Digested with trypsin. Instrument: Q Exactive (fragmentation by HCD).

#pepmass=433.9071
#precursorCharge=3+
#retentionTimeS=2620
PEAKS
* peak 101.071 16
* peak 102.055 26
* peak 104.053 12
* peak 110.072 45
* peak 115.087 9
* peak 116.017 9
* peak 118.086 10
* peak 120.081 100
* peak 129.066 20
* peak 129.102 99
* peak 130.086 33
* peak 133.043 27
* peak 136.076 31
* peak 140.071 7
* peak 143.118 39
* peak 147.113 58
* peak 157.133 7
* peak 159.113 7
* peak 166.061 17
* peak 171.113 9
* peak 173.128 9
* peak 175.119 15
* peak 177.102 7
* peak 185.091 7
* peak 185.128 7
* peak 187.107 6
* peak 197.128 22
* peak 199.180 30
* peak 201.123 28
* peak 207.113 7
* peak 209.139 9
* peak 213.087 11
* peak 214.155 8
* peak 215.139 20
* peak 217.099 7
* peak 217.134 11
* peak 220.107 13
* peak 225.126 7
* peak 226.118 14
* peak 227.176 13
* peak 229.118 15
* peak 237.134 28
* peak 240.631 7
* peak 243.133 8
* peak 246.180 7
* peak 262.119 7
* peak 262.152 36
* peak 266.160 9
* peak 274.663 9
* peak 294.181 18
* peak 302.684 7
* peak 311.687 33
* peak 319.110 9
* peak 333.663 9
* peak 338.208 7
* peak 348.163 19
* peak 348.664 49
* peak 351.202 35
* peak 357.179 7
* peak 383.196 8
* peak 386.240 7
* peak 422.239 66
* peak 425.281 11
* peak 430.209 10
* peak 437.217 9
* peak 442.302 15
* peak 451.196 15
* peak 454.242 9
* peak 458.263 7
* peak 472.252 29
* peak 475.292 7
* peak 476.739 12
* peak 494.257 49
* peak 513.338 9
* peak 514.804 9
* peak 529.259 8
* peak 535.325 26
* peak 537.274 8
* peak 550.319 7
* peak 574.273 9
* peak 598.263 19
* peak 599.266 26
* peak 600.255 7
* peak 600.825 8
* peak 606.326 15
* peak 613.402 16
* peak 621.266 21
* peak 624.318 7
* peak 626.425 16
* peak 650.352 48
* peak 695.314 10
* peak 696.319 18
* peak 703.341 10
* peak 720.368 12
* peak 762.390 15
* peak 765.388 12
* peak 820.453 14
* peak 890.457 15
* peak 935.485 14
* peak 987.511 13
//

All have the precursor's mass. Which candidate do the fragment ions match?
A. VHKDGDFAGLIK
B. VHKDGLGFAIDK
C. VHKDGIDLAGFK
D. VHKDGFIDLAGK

VHKDGIDLAGFK, candidate C.

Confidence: near certain
Fragment matches: 110.072 imm H | 120.081 imm F | 129.102 y1-H2O | 130.086 y1-NH3 | 147.113 y1 | 209.139 a2 | 237.134 b2 | 240.631 b4^2+ | 294.181 y2 | 351.202 y3 | 357.179 internal DLAG | 383.196 b7^2+ | 422.239 y4 | 535.325 y5 | 537.274 b5 | 600.825 y11^2+ | 650.352 parent^2+ | 765.388 b7 | 820.453 y8 | 935.485 y9